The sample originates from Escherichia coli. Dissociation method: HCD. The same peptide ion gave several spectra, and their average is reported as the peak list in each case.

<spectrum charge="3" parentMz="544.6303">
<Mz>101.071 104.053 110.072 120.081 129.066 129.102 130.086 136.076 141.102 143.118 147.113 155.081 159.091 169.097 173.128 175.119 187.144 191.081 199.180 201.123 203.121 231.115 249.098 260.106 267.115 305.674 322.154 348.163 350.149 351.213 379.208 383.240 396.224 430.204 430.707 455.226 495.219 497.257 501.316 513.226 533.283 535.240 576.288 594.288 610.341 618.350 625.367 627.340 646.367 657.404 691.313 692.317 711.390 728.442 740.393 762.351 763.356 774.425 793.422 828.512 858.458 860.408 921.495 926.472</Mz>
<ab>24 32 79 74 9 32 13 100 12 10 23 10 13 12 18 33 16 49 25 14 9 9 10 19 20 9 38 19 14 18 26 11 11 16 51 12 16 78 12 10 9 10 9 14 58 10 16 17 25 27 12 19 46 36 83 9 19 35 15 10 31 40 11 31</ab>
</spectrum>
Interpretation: GALHPGLQFTLGQHR (prob. 0.99)
Mods: none
Chemical formula: C73H114N24O19
Calculated mass: 1630.8692 Da
Share of listed intensity explained: 37%
Order taken from the database: G1-A2, L3-H4, P5-G6, G12-H14
Interpreted peaks:
110.072: imm H
497.257: y4
120.081: imm F
610.341: y5
711.390: y6
774.425: b8
175.119: y1
858.458: y7
379.208: b4
646.367: b7
101.071: a2
351.213: a4
627.340: y11^2
396.224: internal-PGLQ
921.495: b9
129.066: b2
305.674: y5^2
533.283: b6